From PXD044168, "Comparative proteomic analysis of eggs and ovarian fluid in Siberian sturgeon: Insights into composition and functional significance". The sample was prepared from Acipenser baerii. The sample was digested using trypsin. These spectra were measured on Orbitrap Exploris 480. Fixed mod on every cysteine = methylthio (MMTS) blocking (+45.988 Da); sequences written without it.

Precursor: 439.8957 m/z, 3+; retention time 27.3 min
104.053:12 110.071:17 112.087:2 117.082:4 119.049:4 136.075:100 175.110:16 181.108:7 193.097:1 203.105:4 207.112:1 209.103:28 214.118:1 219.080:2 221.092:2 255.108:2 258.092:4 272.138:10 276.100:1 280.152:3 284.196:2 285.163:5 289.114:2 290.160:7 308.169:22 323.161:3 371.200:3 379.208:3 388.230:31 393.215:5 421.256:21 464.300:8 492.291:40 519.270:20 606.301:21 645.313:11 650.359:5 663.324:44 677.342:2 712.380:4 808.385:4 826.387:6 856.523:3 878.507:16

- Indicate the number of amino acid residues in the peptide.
  12 residues long.

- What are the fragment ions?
  104.053 -> imm(M), 110.071 -> imm(H), 112.087 -> imm(R-NH3), 136.075 -> imm(Y), 181.108 -> a2, 193.097 -> internal YG-CO, 209.103 -> b2, 214.118 -> internal VN, 219.080 -> internal SM, 221.092 -> internal YG, 258.092 -> internal GSM-H2O, 272.138 -> y2-NH3, 276.100 -> internal GSM, 284.196 -> internal AVL, 290.160 -> b3-H2O, 308.169 -> b3, 323.161 -> y6-H2O^2, 371.200 -> y3-NH3, 388.230 -> y3, 421.256 -> b4, 464.300 -> a5, 492.291 -> b5, 519.270 -> y4, 606.301 -> y5, 645.313 -> y6-H2O, 663.324 -> y6, 712.380 -> b7, 808.385 -> y7-H2O, 826.387 -> y7

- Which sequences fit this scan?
  HAVLAYGSMVNR
Certainty: 99%

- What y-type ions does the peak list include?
  y3, y4, y5, y6 and y7.

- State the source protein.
  Vitellogenin (EOD39_13742, A0A662YPA3, Acipenser ruthenus), residues 392 to 403; number of other genes with the same peptide: 3.